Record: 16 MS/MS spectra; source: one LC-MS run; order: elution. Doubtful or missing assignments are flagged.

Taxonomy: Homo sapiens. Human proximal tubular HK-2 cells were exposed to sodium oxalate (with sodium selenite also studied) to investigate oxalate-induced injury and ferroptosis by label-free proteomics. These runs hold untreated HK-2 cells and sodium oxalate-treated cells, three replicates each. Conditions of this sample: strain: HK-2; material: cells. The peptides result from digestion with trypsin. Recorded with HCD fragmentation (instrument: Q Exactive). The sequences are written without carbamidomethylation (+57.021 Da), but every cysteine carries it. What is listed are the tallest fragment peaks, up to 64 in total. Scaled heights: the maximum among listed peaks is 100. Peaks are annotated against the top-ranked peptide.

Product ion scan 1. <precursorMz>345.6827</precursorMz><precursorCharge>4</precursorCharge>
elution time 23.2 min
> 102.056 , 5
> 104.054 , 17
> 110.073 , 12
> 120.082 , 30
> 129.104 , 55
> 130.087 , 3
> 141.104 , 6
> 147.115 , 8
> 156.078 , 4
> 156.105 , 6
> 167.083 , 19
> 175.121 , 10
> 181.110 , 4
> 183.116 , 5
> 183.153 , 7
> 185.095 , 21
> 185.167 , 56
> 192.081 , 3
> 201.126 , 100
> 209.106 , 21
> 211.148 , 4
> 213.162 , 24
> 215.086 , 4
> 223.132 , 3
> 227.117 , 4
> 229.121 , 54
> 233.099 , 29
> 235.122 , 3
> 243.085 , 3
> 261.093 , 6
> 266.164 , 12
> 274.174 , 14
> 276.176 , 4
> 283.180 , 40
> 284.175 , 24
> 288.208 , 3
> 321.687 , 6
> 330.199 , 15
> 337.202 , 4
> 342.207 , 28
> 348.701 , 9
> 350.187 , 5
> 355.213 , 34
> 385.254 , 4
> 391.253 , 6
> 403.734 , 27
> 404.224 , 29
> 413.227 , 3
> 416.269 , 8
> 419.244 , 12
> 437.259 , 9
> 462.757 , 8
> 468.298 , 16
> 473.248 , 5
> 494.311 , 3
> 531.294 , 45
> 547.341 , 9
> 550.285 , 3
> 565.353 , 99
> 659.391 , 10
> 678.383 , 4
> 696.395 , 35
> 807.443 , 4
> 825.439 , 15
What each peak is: none made
Peptide: none found

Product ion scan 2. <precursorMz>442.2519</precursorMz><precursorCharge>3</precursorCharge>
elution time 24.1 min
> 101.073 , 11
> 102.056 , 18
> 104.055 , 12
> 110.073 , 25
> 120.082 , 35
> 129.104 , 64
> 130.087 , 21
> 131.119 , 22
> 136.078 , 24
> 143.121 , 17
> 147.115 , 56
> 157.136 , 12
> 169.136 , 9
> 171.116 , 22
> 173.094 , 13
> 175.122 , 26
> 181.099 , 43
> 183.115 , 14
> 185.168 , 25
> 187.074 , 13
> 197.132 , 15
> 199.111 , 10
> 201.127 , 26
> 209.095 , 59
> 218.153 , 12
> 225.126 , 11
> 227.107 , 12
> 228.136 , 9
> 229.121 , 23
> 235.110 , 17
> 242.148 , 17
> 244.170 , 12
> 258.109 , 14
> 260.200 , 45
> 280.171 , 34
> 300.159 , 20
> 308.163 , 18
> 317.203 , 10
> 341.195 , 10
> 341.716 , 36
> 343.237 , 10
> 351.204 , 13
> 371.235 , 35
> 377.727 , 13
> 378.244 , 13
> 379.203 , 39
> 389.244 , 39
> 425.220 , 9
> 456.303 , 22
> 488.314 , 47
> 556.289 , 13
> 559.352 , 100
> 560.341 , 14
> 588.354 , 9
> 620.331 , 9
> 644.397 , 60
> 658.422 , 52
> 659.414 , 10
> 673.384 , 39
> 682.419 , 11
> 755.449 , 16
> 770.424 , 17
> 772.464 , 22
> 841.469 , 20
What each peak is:
147.115,y1 +K
341.195,y3 +HG
556.289,y5 +NT
770.424,y7 +TL
841.469,y8 +A
229.121,b2 +LD
300.159,b3 +A
129.104,y1-H2O
130.087,y1-NH3
425.220,y4-NH3
201.127,a2
110.073,imm H
Peptide: LDAALATLNTHGK
Probability: 99%
Lower-ranked matches: nothing close

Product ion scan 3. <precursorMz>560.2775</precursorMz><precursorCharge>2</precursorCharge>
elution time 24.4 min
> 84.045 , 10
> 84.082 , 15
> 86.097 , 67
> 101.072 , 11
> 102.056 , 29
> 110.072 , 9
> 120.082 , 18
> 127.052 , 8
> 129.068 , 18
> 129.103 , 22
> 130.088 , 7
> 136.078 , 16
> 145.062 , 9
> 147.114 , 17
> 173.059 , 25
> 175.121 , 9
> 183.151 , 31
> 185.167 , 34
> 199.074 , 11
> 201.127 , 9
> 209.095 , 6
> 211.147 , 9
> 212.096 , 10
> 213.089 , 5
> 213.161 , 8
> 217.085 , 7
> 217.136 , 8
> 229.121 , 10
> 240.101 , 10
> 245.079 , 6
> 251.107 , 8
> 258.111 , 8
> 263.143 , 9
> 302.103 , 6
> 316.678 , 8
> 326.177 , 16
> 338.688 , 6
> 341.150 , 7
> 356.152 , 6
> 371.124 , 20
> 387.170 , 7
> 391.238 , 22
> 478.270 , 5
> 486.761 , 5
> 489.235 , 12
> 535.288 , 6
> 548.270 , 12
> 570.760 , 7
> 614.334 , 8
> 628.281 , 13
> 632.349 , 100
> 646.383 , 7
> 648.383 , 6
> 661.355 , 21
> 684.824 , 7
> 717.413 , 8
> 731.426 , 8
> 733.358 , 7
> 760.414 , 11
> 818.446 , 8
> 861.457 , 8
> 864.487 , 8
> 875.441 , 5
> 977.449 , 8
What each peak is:
147.114,y1 +K
391.238,y3 +PF
478.270,y4 +S
535.288,y5 +G
632.349,y6 +P
316.678,y6²⁺
731.426,y7 +V
818.446,y8 +S
173.059,b2 +GD
302.103,b3 +E
129.103,y1-H2O
130.088,y1-NH3
614.334,y6-H2O
371.124,b4-H2O
145.062,a2
84.045,imm E-H2O
84.082,imm K-NH3
102.056,imm E
120.082,imm F
Peptide: GDESVPGSPFK
Probability: 99%
Lower-ranked matches: nothing close

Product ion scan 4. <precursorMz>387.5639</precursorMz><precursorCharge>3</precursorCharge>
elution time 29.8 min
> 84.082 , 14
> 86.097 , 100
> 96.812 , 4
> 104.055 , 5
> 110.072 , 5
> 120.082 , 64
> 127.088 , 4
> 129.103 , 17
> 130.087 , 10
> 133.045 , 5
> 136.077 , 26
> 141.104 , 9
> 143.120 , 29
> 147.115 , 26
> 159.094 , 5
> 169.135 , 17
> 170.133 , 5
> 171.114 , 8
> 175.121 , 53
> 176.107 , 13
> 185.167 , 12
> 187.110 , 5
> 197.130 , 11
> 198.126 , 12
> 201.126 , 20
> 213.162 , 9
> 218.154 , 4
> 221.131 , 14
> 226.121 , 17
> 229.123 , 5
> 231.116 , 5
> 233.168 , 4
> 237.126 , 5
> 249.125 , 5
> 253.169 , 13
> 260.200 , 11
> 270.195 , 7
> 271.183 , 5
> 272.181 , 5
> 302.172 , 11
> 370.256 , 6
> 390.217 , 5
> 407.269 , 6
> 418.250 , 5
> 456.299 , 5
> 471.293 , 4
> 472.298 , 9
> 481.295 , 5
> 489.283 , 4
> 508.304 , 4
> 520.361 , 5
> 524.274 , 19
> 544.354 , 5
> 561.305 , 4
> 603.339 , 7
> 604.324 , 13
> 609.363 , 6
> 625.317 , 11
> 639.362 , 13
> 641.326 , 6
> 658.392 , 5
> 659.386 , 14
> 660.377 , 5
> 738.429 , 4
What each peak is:
147.115,y1 +K
260.200,y2 +L
407.269,y3 +F
520.361,y4 +L
270.195,b2 +LR
481.295,b5 +PGG
641.326,b6 +C
129.103,y1-H2O
130.087,y1-NH3
253.169,b2-NH3
127.088,b2-NH3²⁺
175.121,b3-H2O²⁺
84.082,imm K-NH3
86.097,imm L/I
120.082,imm F
133.045,imm C(cam)
Peptide: LRPGGCLFLK
Probability: 99%
Lower-ranked matches: nothing close

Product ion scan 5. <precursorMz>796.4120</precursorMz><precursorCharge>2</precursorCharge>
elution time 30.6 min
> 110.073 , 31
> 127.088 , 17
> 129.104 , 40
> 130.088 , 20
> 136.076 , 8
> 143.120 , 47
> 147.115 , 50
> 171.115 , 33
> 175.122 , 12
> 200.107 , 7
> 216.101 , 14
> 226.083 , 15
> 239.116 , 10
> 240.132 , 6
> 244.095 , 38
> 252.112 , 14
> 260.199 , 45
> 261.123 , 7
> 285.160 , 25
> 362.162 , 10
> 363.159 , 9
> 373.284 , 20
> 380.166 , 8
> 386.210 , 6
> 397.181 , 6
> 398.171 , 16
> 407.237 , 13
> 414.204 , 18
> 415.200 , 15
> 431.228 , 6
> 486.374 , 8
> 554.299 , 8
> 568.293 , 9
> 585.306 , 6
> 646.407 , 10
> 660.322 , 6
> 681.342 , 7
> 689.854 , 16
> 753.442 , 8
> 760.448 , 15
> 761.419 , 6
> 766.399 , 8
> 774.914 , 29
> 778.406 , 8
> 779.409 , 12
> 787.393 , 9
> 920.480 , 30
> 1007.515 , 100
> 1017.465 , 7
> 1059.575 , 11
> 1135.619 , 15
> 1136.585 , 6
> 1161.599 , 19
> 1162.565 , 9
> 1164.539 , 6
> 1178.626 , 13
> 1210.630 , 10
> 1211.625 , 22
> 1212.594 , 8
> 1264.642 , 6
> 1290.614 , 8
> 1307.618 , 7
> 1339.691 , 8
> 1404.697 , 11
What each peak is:
147.115,y1 +K
260.199,y2 +L
373.284,y3 +L
486.374,y4 +L
646.407,y5 +C
760.448,y6 +N
920.480,y7 +C
1007.515,y8 +S
1178.626,y9 +K(carb)
171.115,b2 +AV
285.160,b3 +N
414.204,b4 +E
585.306,b5 +K(carb)
129.104,y1-H2O
130.088,y1-NH3
1161.599,y9-NH3
397.181,b4-NH3
143.120,a2
386.210,a4
216.101,NE-CO internal
244.095,NE internal
415.200,NEK(carb) internal
Peptide: AVNEK(carb)SCNCLLLK
Probability: 90%
Lower-ranked matches: nothing close

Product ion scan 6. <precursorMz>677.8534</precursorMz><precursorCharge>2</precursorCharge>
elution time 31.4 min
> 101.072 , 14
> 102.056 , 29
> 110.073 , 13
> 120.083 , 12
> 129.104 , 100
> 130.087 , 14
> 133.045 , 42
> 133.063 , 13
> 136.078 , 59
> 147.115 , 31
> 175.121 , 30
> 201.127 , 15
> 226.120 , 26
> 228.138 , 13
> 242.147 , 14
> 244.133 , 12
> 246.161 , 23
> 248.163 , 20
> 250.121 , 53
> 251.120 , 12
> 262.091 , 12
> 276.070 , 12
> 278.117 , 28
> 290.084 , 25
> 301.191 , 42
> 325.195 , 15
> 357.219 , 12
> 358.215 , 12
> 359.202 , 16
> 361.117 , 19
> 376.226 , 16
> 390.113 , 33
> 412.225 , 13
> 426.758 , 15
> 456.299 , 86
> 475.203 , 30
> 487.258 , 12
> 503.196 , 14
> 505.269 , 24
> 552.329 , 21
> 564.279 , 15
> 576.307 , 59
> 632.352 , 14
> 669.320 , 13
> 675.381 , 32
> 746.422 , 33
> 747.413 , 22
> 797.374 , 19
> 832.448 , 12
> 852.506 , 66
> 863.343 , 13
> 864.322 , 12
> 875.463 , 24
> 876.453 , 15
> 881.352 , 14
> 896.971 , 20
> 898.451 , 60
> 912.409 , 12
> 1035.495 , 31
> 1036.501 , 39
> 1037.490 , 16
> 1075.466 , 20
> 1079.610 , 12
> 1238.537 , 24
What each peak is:
147.115,y1 +K
301.191,y3 +PG
852.506,y8
426.758,y8²⁺
276.070,b2 +DC
390.113,b4 +GG
503.196,b5 +L
129.104,y1-H2O
130.087,y1-NH3
412.225,y4-NH3
1036.501,b10-H2O
1037.490,b10-NH3
475.203,a5
228.138,GGL internal
101.072,imm Q
133.045,imm C(cam)
Peptide: DCGGLPQVVQPGK
Probability: 70%
Lower-ranked matches: nothing close

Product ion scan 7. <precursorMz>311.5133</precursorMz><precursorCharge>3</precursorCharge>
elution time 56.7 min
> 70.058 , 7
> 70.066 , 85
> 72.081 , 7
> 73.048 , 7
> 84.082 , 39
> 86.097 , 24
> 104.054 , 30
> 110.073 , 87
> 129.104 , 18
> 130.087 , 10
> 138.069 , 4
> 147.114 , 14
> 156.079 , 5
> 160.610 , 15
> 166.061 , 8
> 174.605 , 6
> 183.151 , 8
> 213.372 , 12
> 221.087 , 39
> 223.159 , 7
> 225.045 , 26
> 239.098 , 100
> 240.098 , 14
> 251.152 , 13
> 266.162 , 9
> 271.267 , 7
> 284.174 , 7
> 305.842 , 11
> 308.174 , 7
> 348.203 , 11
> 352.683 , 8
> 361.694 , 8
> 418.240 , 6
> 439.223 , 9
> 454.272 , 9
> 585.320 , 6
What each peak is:
147.114,y1 +K
284.174,y2 +H
454.272,y4 +GL
585.320,y5 +M
361.694,y6²⁺ +H
418.240,y7²⁺ +L
348.203,b3 +PLH
174.605,b3²⁺
129.104,y1-H2O
130.087,y1-NH3
266.162,y2-H2O
183.151,a2
223.159,LH-CO internal
251.152,LH internal
308.174,GLH internal
70.066,imm P
84.082,imm K-NH3
86.097,imm L/I
104.054,imm M
110.073,imm H
Peptide: PLHMGLHK
Probability: 90%
Lower-ranked matches: nothing close

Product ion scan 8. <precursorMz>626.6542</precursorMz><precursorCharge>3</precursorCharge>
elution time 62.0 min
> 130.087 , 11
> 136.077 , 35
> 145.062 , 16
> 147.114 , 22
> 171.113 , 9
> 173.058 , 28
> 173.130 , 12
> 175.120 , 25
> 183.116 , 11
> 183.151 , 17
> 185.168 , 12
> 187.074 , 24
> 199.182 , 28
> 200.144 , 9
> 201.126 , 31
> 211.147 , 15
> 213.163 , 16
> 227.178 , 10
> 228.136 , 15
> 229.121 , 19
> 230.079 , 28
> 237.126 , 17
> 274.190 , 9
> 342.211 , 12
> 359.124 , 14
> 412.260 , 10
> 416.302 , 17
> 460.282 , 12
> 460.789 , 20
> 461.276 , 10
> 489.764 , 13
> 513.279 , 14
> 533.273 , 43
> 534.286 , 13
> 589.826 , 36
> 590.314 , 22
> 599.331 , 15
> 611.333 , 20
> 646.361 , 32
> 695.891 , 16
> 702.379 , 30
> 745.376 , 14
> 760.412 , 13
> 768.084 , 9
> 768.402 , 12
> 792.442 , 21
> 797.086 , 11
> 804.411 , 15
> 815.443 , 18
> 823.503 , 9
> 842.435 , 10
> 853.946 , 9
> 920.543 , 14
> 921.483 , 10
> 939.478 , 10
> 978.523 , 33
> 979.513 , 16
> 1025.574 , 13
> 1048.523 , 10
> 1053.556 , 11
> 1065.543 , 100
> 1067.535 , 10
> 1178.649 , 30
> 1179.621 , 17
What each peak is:
147.114,y1 +K
416.302,y3 +LR
792.442,y6 +FND
921.483,y7 +E
978.523,y8 +G
489.764,y8²⁺
1065.543,y9 +S
533.273,y9²⁺
589.826,y10²⁺ +I
646.361,y11²⁺ +L
695.891,y12²⁺ +V
760.412,y13²⁺ +E
173.058,b2 +DG
230.079,b3 +G
359.124,b4 +E
130.087,y1-NH3
200.144,y3-NH3²⁺
1048.523,y9-NH3
145.062,a2
939.478,precursor²⁺
Peptide: DGGEEVLISGEFNDLRK
Probability: 99%
Lower-ranked matches: nothing close

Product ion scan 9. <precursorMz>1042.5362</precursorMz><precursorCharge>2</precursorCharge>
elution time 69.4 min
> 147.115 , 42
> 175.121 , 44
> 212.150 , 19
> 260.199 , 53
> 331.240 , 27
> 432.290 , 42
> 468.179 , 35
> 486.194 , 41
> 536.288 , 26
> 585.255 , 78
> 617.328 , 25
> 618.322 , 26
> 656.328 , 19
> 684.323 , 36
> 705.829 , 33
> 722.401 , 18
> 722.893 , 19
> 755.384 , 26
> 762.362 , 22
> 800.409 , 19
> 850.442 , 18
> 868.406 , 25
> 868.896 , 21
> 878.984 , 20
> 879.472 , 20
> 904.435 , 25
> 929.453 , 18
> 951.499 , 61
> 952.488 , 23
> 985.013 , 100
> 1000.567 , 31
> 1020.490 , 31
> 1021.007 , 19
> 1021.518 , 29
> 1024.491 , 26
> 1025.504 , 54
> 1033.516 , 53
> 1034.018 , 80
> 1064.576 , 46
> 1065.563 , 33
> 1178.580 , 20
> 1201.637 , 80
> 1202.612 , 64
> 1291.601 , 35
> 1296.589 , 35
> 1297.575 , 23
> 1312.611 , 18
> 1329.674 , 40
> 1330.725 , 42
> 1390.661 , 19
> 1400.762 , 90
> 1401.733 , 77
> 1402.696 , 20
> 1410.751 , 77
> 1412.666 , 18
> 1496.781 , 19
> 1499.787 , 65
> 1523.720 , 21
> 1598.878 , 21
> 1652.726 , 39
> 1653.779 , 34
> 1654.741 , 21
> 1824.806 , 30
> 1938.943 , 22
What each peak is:
175.121,y1 +R
536.288,y4 +FVD
850.442,y7 +NTV
951.499,y8 +T
1064.576,y9 +L
1201.637,y10 +H
1329.674,y11 +Q
1499.787,y13 +VA
1598.878,y14 +V
878.984,y16²⁺ +SA
985.013,y18²⁺ +PD
585.255,b6
684.323,b7 +V
1020.490,b10 +AQH
617.328,y5-H2O
618.322,y5-NH3
468.179,b5-H2O
656.328,a7
1033.516,precursor-H2O²⁺
1034.018,precursor-NH3²⁺
Peptide: DPDSAVVAQHLTNTVFVDR
Probability: 99%
Lower-ranked matches: nothing close

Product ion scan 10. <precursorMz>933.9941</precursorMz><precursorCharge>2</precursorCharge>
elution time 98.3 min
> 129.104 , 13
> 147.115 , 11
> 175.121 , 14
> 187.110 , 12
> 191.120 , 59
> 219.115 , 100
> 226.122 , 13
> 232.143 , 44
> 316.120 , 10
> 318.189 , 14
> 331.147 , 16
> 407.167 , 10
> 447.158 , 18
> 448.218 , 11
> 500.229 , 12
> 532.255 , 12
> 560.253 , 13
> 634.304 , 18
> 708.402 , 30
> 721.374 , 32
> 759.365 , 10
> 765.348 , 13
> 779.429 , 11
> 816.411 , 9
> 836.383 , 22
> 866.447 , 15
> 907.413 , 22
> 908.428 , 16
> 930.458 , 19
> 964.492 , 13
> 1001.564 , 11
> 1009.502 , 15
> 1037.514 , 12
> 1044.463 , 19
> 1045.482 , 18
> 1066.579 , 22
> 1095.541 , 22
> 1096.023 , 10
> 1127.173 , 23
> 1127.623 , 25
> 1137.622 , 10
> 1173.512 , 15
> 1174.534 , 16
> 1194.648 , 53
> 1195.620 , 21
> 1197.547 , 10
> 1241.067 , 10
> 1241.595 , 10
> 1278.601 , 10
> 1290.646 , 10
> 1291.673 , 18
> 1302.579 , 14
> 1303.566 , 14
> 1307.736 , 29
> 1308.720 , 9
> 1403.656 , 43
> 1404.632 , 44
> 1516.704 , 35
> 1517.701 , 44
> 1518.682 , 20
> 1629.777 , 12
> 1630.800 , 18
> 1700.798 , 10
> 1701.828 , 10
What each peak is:
147.115,y1 +K
708.402,y6
779.429,y7 +A
866.447,y8 +S
1066.579,y10 +SL
1137.622,y11 +A
1194.648,y12 +G
1307.736,y13 +L
447.158,b4
560.253,b5 +I
129.104,y1-H2O
Peptide: MGEEILGASLSAPLTSYK
Probability: 99%
Lower-ranked matches: nothing close

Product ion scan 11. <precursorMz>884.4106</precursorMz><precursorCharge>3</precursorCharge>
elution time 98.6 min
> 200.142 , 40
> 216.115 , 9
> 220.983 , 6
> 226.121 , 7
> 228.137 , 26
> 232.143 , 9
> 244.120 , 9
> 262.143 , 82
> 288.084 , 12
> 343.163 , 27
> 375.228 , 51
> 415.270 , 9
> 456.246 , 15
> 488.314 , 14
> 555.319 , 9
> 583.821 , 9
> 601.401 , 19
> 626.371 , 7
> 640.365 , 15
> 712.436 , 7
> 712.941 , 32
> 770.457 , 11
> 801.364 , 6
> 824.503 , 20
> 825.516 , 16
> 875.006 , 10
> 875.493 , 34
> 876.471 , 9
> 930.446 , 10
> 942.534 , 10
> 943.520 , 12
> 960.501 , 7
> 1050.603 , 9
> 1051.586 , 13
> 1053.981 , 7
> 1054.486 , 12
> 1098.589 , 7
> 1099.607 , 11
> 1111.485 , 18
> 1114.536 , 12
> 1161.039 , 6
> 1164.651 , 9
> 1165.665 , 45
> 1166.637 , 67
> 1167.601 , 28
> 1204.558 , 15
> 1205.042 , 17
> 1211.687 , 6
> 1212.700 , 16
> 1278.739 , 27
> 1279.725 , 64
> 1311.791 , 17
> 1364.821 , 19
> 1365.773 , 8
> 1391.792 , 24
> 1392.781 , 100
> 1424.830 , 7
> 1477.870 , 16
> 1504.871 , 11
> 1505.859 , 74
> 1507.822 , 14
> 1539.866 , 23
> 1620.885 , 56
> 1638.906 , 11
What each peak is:
232.143,y2 +GR
801.364,y7
1053.981,y18²⁺
1161.039,y20²⁺ +VD
1204.558,y21²⁺ +S
216.115,a2
1054.486,y18²⁺ isotope
Peptide: GWSVDFSRPQLGEDEFSYGFDGR
Probability: 65%
Lower-ranked matches: nothing close

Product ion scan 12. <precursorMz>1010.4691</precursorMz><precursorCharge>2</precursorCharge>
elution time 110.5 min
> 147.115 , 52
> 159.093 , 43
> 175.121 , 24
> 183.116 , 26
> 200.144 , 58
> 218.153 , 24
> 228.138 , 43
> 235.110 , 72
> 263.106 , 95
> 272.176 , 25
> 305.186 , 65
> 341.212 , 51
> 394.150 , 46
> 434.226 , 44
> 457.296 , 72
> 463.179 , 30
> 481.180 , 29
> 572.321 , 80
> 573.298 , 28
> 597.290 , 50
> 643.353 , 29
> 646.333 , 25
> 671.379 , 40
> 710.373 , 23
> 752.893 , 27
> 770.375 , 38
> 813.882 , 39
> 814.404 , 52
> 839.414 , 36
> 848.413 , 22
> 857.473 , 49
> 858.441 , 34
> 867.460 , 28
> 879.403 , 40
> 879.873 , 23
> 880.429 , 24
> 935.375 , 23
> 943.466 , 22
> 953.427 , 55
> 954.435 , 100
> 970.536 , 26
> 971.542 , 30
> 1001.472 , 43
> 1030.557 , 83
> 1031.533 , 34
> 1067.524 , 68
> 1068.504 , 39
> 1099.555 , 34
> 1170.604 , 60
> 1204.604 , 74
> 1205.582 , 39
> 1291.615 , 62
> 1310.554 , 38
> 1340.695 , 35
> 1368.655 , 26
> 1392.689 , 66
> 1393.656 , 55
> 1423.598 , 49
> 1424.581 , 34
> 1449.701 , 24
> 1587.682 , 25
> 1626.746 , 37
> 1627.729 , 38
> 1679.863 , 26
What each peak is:
147.115,y1 +K
218.153,y2 +A
305.186,y3 +S
434.226,y4 +E
597.290,y5 +Y
710.373,y6 +L
839.414,y7 +E
954.435,y8 +D
1067.524,y9 +I
1204.604,y10 +H
1291.615,y11 +S
1392.689,y12 +T
770.375,y13²⁺ +F
1626.746,y14 +S
813.882,y14²⁺
879.403,y15²⁺ +M
263.106,b2 +DF
394.150,b3 +M
481.180,b4 +S
1310.554,b11
1423.598,b12 +L
935.375,b8-H2O
235.110,a2
Peptide: DFMSFTSHIDELYESAK
Probability: 99%
Lower-ranked matches: nothing close

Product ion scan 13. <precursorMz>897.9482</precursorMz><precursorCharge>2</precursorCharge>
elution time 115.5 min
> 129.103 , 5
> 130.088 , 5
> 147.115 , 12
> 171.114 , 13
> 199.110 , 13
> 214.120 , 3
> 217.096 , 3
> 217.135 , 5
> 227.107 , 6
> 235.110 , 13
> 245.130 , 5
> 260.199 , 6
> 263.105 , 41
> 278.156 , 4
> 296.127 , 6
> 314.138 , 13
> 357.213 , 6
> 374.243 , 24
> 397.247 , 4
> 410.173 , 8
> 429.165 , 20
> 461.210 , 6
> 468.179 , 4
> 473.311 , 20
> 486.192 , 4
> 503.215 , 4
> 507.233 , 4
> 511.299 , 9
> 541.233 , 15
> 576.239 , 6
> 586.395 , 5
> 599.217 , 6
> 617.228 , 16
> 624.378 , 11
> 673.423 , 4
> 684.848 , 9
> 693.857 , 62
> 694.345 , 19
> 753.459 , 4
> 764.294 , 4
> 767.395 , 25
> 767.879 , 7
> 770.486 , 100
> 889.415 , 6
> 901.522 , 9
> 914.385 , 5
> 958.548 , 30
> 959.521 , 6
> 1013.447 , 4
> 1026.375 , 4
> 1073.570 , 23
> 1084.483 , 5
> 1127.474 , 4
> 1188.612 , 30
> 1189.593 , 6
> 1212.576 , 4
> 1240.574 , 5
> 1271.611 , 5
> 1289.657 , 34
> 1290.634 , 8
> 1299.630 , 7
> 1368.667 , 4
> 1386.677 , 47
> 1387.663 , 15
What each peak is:
147.115,y1 +K
278.156,y2 +M
1084.483,y9
1212.576,y10 +K
227.107,b2 +PE
129.103,y1-H2O
130.088,y1-NH3
694.345,b6-NH3
199.110,a2
889.415,precursor-NH3²⁺
Peptide: PELNEKEEAYNSLMK
Probability: 25%
Lower-ranked matches: nothing close

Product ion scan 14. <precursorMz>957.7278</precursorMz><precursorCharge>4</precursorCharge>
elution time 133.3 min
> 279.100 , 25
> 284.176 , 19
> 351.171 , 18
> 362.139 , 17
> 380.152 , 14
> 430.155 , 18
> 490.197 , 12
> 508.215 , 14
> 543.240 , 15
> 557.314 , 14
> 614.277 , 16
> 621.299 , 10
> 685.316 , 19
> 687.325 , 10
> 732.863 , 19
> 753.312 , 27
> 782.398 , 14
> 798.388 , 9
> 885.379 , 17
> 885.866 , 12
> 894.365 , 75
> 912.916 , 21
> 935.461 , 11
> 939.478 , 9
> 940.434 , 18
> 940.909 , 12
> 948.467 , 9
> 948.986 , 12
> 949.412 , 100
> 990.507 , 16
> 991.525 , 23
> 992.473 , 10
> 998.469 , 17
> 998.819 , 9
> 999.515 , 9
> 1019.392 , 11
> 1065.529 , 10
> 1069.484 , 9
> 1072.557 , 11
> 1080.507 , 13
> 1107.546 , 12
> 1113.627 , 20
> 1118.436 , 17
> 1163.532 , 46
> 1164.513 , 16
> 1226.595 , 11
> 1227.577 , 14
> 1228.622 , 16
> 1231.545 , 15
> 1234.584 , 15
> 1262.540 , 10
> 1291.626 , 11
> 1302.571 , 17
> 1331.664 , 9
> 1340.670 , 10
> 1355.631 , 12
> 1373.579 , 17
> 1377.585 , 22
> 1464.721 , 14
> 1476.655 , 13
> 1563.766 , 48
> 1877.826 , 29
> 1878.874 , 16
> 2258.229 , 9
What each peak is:
284.176,y2 +HK
1262.540,y10
1377.585,y11 +D
1476.655,y12 +V
1234.584,y21²⁺
1355.631,y23²⁺ +EL
998.819,y26³⁺ +GNL
1107.546,y29³⁺ +INV
279.100,b2 +DY
380.152,b3 +T
508.215,b4 +Q
621.299,b5 +I
362.139,b3-H2O
490.197,b4-H2O
Peptide: DYTQINVGNLELSANHN(deam)ILQIVDVCMESEKDHK
Probability: 35%
Lower-ranked matches: DYTQINVGNLELSAN(deam)HNILQIVDVCMESEKDHK (prob. 30%); DYTQINVGNLELSANHNILQIVDVCMESEKDHK selected as M+1 (prob. 10%); DYTQINVGNLELSANHNILQ(deam)IVDVCMESEKDHK (prob. 5%)

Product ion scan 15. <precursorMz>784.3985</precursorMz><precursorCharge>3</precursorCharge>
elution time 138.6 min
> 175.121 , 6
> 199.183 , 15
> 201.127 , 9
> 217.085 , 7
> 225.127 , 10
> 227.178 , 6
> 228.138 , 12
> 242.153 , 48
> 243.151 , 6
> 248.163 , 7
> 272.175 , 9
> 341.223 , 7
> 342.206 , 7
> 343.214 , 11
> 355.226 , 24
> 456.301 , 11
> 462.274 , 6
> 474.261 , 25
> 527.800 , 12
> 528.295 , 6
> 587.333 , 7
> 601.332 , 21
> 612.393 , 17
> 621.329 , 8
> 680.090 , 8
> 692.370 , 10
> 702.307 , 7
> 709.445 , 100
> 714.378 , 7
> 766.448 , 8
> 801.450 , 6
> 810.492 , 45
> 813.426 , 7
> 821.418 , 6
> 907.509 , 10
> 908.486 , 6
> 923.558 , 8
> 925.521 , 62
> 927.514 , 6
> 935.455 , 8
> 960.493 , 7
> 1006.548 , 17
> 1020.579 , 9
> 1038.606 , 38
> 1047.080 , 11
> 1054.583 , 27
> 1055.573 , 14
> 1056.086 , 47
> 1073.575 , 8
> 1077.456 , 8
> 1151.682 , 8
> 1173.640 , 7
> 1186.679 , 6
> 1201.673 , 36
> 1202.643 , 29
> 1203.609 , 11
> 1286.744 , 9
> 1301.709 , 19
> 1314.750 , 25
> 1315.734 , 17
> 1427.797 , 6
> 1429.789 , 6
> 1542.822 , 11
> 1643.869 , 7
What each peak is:
248.163,y2 +TK
474.261,y4 +PE
621.329,y5 +F
692.370,y6 +A
821.418,y7 +E
935.455,y8 +N
227.178,b2 +LI
199.183,a2
Peptide: LIPFDQMTIEDLNEAFPETK
Probability: 90%
Lower-ranked matches: nothing close

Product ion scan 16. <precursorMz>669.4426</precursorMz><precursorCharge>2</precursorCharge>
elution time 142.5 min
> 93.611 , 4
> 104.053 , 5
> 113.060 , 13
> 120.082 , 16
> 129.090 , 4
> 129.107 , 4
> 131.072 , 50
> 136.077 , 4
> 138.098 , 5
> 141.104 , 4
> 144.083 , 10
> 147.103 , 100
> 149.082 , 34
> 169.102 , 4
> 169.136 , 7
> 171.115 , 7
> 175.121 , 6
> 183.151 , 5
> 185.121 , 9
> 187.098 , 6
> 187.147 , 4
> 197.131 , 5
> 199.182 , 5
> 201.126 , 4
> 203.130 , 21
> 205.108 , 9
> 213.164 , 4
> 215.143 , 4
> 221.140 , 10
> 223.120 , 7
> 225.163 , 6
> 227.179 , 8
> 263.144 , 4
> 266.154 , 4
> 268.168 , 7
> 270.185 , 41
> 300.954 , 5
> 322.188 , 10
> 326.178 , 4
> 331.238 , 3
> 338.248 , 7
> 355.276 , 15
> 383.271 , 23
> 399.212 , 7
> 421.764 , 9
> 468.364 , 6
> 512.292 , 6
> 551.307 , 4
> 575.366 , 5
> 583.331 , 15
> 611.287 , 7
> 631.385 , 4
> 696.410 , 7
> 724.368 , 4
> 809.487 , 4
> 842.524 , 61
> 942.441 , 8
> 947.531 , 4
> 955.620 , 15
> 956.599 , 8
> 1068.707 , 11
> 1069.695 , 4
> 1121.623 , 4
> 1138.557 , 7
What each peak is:
331.238,y3 +ALK
575.366,y5 +ML
842.524,y8 +PAV
421.764,y8²⁺
955.620,y9 +L
1068.707,y10 +I
171.115,b2 +LG
270.185,b3 +V
383.271,b4 +I
355.276,a4
268.168,PAV internal
399.212,PAVM internal
583.331,PAVMLA internal
104.053,imm M
Peptide: LGVILPAVMLALK
Probability: 99%
Lower-ranked matches: nothing close